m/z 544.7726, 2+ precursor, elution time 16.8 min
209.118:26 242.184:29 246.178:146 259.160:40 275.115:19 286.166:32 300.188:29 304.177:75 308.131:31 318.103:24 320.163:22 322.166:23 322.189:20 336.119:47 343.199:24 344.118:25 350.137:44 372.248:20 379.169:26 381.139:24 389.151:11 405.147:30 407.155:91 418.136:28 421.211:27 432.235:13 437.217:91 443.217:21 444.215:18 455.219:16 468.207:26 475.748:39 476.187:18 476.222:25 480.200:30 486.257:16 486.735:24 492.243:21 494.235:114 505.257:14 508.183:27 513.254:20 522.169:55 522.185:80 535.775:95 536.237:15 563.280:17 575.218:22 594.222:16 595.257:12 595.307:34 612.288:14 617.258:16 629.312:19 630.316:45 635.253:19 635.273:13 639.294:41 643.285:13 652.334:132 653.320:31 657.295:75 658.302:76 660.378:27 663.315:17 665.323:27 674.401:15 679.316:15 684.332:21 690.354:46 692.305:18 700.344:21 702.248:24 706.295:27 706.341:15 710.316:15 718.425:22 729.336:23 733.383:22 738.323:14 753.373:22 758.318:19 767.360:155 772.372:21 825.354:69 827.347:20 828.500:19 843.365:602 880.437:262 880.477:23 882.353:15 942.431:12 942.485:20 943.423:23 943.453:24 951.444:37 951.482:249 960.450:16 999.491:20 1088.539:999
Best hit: HALDGYADVK
Chance of being right: 99%
Elemental formula: C48H73N13O16
Backbone bonds with an ion: 8 of 9
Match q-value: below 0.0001
Neutral mass: 1087.531 Da
Residues the ladder does not order: A7-D8
Peak assignments: y2 (246.18); y5 (595.31); y6 (652.33); y7 (767.36); y8 (880.44); y9 (951.48); b3 (322.19); b4 (437.22); b5 (494.24); b6 (657.30); b8 (843.37); b9 (942.43); y3-H2O (343.20); b3-H2O (304.18); b5-H2O (476.22); b6-H2O (639.29); b7-H2O (710.32); b8-H2O (825.35); prec-H2O++ (535.78); prec (1088.54); internal DGY (336.12); internal YAD (350.14); internal DGYA (407.16)

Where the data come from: The specimen is from Brucella abortus. Cells lysed with DDM buffer and sonicated; avidin blocking; MpcA-StrepTag affinity purification on MagStrep XT beads; FASP tryptic digestion; LC-MS/MS on a timsTOF Pro. Conditions of this sample: material: cell lysate; extract: Strep-tag affinity pull-down of MpcA (MagStrep XT beads). Cleaved with trypsin. Mass spectrometer used: timsTOF Pro.